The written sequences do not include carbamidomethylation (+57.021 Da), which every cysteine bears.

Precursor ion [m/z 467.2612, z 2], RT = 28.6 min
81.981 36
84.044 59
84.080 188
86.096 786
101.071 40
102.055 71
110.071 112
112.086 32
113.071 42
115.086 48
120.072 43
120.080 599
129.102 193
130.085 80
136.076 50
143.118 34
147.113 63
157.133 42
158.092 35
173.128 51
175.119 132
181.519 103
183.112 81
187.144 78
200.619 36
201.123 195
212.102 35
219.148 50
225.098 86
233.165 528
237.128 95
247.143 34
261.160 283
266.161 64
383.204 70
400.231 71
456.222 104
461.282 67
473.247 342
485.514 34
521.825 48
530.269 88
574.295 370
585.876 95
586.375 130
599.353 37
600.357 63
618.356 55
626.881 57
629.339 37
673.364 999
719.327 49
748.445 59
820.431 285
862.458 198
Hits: {"IFVTPNSR": 0.99}
Formula: C42H68N12O12 | Precursor mass error: -0.1 ppm | Share of listed intensity explained: 66% | Bonds covered: 5 of 7 | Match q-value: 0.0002 | Species: Toxoplasma gondii | Stretches of unproven order: P5-S7
What each peak is: y(1) = 175.119; y(4) = 473.247; y(4) 2+ = 237.128; y(5) = 574.295; y(6) = 673.364; y(7) = 820.431; b(2) = 261.160; y(1)-NH3 = 158.092; y(4)-NH3 = 456.222; a(2) = 233.165; internal-VT-CO = 173.128; internal-VT-H2O = 183.112; internal-VT = 201.123; internal-PN = 212.102; internal-FV-CO = 219.148; internal-FV = 247.143; Imm-L/I = 86.096; Imm-R-NH3 = 112.086; Imm-F = 120.080

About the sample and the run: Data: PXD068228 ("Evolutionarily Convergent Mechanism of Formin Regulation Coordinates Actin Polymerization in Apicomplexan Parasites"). Sample from Toxoplasma gondii ME49. Experimental condition: strain: ME49; extract: in-gel tryptic digest. Cleavage enzyme: trypsin. The instrument was Orbitrap Eclipse.